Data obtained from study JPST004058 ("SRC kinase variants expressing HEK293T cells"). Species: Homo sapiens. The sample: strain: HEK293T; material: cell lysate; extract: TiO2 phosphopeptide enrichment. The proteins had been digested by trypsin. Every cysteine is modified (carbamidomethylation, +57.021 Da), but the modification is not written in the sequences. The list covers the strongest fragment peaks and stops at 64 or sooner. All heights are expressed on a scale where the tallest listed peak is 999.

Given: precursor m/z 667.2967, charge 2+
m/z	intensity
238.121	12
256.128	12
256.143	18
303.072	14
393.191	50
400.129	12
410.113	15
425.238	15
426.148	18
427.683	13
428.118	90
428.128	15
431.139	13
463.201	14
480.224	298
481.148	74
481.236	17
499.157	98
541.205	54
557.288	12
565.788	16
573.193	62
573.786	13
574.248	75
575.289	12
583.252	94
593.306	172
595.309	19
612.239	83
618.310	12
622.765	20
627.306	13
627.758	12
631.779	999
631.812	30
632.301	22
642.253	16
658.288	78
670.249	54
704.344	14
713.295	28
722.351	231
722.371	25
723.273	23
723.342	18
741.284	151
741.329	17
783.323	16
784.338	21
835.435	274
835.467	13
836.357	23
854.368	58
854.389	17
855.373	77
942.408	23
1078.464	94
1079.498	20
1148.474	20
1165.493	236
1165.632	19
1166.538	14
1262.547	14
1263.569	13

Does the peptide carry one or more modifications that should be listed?
Yes, it has phosphorylation on Y4.

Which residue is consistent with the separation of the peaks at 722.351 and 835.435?
Delta = 113.084; match: leucine or isoleucine (L/I) (residue mass 113.084).

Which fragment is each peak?
393.191 [y3 +SMR], 480.224 [y4 +S], 593.306 [y5 +I], 722.351 [y6 +E], 835.435 [y7 +L], 1078.464 [y8 +Y[+79.9663]], 1165.493 [y9 +S], 583.252 [y9++], 1262.547 [y10 +P], 631.779 [y10++], 256.128 [b3 +APS], 499.157 [b4 +Y[+79.9663]], 612.239 [b5 +L], 741.284 [b6 +E], 854.368 [b7 +I], 463.201 [y4-NH3], 575.289 [y5-H2O], 704.344 [y6-H2O], 1148.474 [y9-NH3], 574.248 [y9-H2O++], 622.765 [y10-H2O++], 238.121 [b3-H2O], 481.148 [b4-H2O], 723.273 [b6-H2O], 836.357 [b7-H2O], 618.310 [parent-H3PO4++], 658.288 [parent-H2O++], 410.113 [int PSY[+79.9663]-H2O], 428.118 [int PSY[+79.9663]], 541.205 [int PSY[+79.9663]L], 573.193 [int SY[+79.9663]LE], 670.249 [int PSY[+79.9663]LE]

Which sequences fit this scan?
1. APSY[+79.9663]LEISSMR, confident

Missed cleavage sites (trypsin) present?
No missed cleavages.

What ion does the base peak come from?
The signal at m/z 631.779 is annotated y10++: the last 10 residues (PSYLEISSMR), charge 2+.

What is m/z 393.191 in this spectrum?
mz=393.191; ion=y3; description=the last 3 residues (SMR), charge 1+